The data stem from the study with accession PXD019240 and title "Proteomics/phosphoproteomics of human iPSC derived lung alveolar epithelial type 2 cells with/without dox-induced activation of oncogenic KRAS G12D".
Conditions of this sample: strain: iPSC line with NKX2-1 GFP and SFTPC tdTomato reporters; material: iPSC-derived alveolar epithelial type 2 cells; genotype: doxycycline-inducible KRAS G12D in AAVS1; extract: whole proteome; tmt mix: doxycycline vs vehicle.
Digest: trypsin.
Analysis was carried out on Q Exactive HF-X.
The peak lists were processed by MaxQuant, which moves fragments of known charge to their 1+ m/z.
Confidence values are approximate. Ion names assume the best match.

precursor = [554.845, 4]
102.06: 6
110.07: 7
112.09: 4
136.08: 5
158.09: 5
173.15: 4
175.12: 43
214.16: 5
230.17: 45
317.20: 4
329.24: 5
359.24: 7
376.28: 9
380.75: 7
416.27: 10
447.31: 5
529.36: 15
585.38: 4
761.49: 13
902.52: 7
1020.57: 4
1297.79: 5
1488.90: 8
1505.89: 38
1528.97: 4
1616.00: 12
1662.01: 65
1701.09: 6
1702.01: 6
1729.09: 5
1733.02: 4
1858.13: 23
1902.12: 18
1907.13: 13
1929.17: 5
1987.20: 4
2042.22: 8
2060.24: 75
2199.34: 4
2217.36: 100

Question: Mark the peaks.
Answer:
mz,ion
102.06,Imm-E
112.09,Imm-R-NH3
158.09,y1-NH3
175.12,y1
230.17,cleaved tag
329.24,b1
359.24,y3
1528.97,b7
1616.00,b8
1701.09,a9
1729.09,b9
1858.13,b10
1929.17,b11

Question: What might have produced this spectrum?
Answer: (tmt)-VIK(tmt)EK(tmt)ENSLEAIR (very strong)

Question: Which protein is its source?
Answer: CAP-Gly domain-containing linker protein 1 (CLIP1, P30622), residues 702 to 714.

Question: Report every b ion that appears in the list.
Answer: b1, b7, b8, b9, b10 and b11.

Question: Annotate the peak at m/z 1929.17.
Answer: At m/z 1929.17 the ion is b11, which denotes the first 11 residues (VIKEKENSLEA), charge 1+.

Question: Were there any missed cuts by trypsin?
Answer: 2 missed: after K3 and K5.